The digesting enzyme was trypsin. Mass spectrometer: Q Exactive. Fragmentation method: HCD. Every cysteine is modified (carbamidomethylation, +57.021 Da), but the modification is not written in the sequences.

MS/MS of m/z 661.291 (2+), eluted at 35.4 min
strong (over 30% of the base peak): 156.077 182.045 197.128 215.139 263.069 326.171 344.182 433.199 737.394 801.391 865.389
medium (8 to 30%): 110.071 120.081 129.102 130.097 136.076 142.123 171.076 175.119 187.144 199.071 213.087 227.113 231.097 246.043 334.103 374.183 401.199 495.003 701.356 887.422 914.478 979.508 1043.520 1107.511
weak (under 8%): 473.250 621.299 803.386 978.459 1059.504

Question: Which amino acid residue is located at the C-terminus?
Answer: H (histidine).

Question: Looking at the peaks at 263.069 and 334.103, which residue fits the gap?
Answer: Gap of 71.034 observed, consistent with residue mass 71.037 for alanine (A).

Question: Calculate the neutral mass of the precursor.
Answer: Using (m/z − 1.00728) × 2, the mass is 1320.567 Da.

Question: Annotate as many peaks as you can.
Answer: y1 +H (156.077), y2 +A (227.113), y3 +F (374.183), y4 +V (473.250), y6 +VE (701.356), y8 +GE (887.422), y10 +AT (1059.504), b2 +DM(ox) (263.069), b3 +A (334.103), b2-CH4SO (199.071), Imm-H (110.071), Imm-F (120.081)

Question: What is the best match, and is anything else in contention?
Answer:
1. DM(ox)ATGEVEVFAH: 0.99

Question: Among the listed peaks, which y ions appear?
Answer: y1, y2, y3, y4, y6, y8 and y10.